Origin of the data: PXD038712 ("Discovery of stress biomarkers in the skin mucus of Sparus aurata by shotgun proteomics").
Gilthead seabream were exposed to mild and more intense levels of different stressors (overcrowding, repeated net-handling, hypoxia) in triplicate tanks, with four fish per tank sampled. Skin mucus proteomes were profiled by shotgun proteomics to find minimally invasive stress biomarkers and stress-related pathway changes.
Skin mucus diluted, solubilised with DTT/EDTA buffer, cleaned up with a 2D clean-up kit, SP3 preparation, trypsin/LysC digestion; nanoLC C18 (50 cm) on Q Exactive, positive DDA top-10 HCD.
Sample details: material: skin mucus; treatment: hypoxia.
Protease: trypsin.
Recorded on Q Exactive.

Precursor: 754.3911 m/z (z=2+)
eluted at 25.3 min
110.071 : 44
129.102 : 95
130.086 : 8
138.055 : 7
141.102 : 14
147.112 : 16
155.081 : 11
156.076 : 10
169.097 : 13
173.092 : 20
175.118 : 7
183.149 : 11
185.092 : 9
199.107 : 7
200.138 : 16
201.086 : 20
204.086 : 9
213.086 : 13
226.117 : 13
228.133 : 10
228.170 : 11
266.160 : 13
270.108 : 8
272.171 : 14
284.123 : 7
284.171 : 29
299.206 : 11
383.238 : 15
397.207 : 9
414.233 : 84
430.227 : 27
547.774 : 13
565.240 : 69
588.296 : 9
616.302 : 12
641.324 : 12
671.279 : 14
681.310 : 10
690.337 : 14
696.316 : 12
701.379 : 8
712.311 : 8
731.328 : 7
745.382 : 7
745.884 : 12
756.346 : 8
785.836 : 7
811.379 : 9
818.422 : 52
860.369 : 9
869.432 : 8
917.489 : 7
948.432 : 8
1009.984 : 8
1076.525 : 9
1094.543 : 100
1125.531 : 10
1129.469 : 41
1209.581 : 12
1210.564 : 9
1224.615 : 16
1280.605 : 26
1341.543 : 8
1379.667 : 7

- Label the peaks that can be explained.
  147.112 y1; 284.171 y2; 383.238 y3; 641.324 y5; 756.346 y6; 869.432 y7; 1094.543 y9; 547.774 y9(2+); 1280.605 y11; 1379.667 y12; 690.337 y12(2+); 228.170 b2; 299.206 b3; 414.233 b4; 1125.531 b10; 1224.615 b11; 129.102 y1-18; 130.086 y1-17; 266.160 y2-18; 1076.525 y9-18; 397.207 b4-17; 745.382 precursor-18(2+); 185.092 internal DP-28; 213.086 internal DP; 226.117 internal PQ; 284.123 internal ADP; 712.311 internal PQLDEE; 110.071 imm H; 745.884 precursor-18(2+) iso1

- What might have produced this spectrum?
  KVADPQLDEEVHK
Estimated confidence: firm
Close rivals: n/a

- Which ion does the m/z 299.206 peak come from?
  The signal at m/z 299.206 corresponds to b3, namely the first 3 residues (KVA), charge 1+.